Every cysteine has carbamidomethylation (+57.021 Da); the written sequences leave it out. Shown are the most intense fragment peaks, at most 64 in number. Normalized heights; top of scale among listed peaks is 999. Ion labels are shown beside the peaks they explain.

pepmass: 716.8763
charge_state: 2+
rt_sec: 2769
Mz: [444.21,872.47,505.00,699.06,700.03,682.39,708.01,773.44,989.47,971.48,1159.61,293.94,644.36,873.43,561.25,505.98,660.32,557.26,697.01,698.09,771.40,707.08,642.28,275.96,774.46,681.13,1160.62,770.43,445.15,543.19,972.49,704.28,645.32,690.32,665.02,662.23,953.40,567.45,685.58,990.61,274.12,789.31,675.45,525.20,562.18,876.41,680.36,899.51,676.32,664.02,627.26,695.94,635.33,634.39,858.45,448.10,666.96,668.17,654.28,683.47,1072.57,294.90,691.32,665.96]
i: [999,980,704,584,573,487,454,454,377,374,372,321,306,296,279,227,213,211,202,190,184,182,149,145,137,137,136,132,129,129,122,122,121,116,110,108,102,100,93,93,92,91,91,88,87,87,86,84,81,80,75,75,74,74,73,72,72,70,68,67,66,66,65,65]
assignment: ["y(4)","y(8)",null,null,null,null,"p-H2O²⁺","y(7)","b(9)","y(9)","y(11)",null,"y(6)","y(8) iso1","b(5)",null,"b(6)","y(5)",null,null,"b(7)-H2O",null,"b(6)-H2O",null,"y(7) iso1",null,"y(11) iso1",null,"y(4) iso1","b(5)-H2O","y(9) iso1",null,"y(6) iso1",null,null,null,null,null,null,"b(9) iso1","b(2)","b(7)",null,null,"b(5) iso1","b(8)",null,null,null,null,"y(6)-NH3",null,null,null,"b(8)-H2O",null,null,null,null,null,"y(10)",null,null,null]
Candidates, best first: {"ICSTVVESLPTAR": "99%"}
Matched intensity: 55%
Backbone bonds with an ion: 8 of 12
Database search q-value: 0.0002
Residues whose order the peaks leave open: I1-C2, P10-R13

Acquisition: The protease here was trypsin. Note that fragmentation was by CID. Fragments were measured at unit resolution, so match them within 0.5 m/z.